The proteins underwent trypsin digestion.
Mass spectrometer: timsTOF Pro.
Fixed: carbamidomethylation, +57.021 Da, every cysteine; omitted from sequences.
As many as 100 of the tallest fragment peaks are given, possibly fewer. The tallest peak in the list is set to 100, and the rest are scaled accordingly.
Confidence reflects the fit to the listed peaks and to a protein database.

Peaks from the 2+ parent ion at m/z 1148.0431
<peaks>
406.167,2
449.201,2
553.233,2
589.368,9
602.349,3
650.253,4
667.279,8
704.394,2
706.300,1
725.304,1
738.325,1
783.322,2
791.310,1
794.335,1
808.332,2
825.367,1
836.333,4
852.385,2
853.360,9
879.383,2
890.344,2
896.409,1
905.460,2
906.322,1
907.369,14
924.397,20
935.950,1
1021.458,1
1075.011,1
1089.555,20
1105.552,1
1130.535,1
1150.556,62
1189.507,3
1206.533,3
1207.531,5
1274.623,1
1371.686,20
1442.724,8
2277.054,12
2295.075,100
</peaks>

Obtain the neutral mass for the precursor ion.
Mass (neutral) 2294.072 Da, computed as (m/z − 1.00728) × 2.

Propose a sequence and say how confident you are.
FNYQNWAPGQPSNSDPFVVK
Confidence: 99%

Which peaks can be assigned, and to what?
589.368 = y5, 704.394 = y6 +D, 905.460 = y8 +NS, 1089.555 = y10 +PS, 1274.623 = y12 +GQ, 1371.686 = y13 +P, 1442.724 = y14 +A, 935.950 = y17(2+) +QNW, 553.233 = b4, 667.279 = b5 +N, 853.360 = b6 +W, 924.397 = b7 +A, 1021.458 = b8 +P, 1206.533 = b10 +GQ, 650.253 = b5-NH3, 836.333 = b6-NH3, 907.369 = b7-NH3, 1189.507 = b10-NH3, 825.367 = a6, 2295.075 = precursor, 406.167 = int NYQ

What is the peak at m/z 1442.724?
The ion y14 accounts for m/z 1442.724: the last 14 residues (APGQPSNSDPFVVK), charge 1+.

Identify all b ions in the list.
b4, b5, b6, b7, b8 and b10.

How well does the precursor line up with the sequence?
The expected m/z is 1148.0451, making the error -1.7 ppm.

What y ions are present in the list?
y5, y6, y8, y10, y12, y13, y14 and y17.